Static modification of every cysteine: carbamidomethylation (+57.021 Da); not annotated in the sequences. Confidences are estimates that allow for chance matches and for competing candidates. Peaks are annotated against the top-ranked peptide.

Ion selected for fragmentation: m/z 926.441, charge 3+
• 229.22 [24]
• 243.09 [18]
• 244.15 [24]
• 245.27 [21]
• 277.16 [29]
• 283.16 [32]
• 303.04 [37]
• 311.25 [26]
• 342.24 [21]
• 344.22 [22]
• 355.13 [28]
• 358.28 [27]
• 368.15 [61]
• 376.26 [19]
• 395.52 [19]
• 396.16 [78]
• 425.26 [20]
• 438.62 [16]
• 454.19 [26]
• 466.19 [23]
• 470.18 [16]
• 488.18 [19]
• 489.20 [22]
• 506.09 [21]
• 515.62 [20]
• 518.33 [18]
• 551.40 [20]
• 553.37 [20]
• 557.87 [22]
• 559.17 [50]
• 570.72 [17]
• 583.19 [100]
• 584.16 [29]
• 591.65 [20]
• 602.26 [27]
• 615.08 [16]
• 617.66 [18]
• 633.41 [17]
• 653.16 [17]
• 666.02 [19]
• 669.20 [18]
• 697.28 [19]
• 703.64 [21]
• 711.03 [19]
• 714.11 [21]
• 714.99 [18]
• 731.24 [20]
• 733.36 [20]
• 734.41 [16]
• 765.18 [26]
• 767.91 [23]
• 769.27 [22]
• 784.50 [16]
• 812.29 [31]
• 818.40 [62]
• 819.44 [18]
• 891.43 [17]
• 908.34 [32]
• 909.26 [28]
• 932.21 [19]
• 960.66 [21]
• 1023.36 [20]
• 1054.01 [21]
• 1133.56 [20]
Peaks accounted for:
mz,ion
244.15,b2
303.04,y2
466.19,y8^2+
488.18,b4-H2O
489.20,y4
506.09,b4
602.26,y5
697.28,y12^2+
731.24,y6
818.40,y7
819.44,y7 isotope
1133.56,y10
Top candidate: ENFDLIYGVGYLMEDSISEIADQR [90%]
Mods: none
Intensity explained: 19%
Source protein: ABC transporter guanosine-binding protein NupN (nupN, O05252)
Residues: 100-123
Species: Bacillus subtilis
Neutral mass: 2776.301 Da

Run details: In terms of species, the sample is from Bacillus subtilis subsp. subtilis NCIB 3610 = ATCC 6051 = DSM 10. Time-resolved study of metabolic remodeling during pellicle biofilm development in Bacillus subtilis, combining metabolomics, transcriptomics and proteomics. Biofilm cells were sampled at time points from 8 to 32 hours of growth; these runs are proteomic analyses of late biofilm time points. Sample details: strain: NCIB 3610; material: pellicle biofilm cells; time: 28 h. The proteins underwent trypsin digestion. Which fragmentation method? HCD. Fragment tolerance: 0.5 m/z.